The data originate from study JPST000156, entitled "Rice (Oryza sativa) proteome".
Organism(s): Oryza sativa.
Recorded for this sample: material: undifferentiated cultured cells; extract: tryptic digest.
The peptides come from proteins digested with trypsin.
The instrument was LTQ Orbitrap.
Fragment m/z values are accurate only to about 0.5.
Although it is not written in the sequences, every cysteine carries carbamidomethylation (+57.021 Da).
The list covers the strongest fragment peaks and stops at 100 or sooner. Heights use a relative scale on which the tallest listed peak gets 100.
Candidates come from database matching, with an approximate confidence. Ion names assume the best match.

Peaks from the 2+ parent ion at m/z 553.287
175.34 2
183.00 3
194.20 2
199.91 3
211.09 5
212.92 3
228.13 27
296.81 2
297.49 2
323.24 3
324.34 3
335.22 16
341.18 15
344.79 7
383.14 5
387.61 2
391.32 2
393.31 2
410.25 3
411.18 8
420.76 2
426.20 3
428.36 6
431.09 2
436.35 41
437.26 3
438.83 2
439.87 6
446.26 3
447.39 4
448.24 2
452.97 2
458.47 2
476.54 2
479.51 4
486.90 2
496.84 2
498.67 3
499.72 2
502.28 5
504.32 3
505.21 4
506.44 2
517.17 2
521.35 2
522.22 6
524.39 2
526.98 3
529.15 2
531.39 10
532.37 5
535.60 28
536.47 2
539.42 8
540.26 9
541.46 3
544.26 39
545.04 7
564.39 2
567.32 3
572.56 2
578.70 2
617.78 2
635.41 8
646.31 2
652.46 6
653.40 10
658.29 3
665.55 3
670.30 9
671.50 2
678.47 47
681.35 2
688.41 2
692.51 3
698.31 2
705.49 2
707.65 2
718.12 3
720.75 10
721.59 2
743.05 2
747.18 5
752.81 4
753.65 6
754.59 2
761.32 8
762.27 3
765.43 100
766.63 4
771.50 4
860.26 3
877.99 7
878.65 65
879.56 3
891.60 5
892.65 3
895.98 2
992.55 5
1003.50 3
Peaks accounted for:
335.22 → y2
436.35 → y3
678.47 → y5
765.43 → y6
878.65 → y7
992.55 → y8
228.13 → b2
341.18 → b3
428.36 → b4
670.30 → b6
771.50 → b7
531.39 → y4-18
211.09 → b2-17
323.24 → b3-18
410.25 → b4-18
539.42 → b5-18
540.26 → b5-17
652.46 → b6-18
653.40 → b6-17
544.26 → parent-18^2
437.26 → y3+i
879.56 → y7+i
Suggested sequence: LNLSELTCR (confidence 0.99)
Modifications: only the fixed ones
Chemical formula: C45H80N14O16S
Calculated mass: 1104.5597 Da
Bonds covered: 6 of 8
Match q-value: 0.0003
Protein's organism: Oryza sativa
Measured neutral mass: 1104.559 Da